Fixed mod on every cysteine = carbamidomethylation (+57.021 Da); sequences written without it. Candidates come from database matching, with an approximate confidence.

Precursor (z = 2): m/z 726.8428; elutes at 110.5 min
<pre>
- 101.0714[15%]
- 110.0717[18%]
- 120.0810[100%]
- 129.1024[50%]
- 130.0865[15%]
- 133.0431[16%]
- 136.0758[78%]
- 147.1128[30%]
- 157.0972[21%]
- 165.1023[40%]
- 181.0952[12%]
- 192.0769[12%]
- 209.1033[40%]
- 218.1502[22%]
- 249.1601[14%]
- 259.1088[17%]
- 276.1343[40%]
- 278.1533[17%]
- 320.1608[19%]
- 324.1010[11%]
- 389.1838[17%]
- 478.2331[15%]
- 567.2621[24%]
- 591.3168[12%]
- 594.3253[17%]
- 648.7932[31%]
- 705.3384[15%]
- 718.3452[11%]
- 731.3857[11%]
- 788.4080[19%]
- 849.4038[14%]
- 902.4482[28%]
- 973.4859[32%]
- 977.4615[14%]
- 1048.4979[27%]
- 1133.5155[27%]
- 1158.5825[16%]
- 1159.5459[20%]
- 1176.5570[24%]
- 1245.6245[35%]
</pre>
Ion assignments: 101.0714 imm Q; 110.0717 imm H; 120.0810 imm F; 129.1024 a1; 130.0865 y1-NH3; 133.0431 imm C(cam); 136.0758 imm Y; 147.1128 y1; 157.0972 b1; 218.1502 y2; 276.1343 int FQ; 320.1608 b2; 324.1010 int YC; 567.2621 y10 2+; 594.3253 y5; 648.7932 y11 2+; 731.3857 y6; 788.4080 y7; 902.4482 y8; 973.4859 y9; 1133.5155 y10
Peptide call: [Carbamyl]-LYCANGHTFQAK [99%]
Modifications: carbamylation on the N-terminus
Precursor error: +6.5 ppm
Explained intensity: 63%
Precursor neutral mass: 1451.671 Da
Order taken from the database: T8-Q10

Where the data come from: The biological material was derived from Homo sapiens. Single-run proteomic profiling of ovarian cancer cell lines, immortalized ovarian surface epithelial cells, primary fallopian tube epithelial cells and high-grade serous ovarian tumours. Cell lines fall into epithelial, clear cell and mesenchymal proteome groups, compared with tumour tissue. Experimental condition: material: cell line; strain: KURAMOCHI. Peptides were produced with trypsin as the protease. Precursors were fragmented using HCD.